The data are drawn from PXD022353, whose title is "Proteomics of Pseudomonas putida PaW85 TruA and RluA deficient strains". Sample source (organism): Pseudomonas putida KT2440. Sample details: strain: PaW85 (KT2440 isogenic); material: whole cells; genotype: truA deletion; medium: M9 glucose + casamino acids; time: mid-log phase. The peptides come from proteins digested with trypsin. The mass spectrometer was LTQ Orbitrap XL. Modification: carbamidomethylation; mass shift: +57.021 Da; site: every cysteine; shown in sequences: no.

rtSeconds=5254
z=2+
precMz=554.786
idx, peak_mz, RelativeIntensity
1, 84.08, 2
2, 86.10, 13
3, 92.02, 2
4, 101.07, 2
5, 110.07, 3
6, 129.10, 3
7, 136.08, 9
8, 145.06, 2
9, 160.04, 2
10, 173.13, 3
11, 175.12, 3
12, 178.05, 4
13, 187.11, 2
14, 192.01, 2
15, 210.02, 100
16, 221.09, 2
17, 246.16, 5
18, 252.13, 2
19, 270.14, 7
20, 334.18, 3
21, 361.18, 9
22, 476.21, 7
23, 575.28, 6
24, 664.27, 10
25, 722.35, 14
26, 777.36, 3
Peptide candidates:
1. VSTVFVN[+0.9840]EGR (confidence 0.99)
Formula: C48H77N13O17 | Intensity explained: 21% | Bond coverage: 6 of 9 | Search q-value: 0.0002 | Protein match: Large ribosomal subunit protein uL22 (rplV, Q88QN0) | Protein's organism: Pseudomonas putida | Precursor neutral mass: 1107.557 Da
Peak assignments: 175.12 [y1], 187.11 [b2], 270.14 [b3-H2O], 361.18 [y3], 476.21 [y4], 575.28 [y5], 722.35 [y6]